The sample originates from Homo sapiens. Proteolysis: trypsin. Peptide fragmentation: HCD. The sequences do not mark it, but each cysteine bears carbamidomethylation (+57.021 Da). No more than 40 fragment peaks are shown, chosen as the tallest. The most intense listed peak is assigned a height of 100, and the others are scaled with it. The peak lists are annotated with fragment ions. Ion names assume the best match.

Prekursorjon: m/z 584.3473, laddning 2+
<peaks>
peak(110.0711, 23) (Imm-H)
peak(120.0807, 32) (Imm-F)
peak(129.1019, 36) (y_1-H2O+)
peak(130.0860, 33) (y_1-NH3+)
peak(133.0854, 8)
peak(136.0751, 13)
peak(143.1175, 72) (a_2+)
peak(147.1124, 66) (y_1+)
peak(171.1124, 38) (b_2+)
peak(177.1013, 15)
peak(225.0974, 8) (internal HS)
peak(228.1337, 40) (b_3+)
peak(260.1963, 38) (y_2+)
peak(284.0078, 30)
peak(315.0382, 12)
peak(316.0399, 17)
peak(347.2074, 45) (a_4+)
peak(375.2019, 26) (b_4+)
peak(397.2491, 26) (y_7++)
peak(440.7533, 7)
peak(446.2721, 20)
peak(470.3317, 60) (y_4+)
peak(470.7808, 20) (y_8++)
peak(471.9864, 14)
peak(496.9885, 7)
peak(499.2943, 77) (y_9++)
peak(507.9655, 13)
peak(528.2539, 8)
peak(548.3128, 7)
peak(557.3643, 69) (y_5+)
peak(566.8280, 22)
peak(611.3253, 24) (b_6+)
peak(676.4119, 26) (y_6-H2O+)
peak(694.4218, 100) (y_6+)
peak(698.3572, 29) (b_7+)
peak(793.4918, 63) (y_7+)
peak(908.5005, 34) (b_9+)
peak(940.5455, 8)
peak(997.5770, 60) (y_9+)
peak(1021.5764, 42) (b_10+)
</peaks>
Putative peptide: GLGFVHSPLLK
Match confidence: 75%
Competing matches: AVGFVHSPLLK, probability 15%
Neutral mass: 1166.680 Da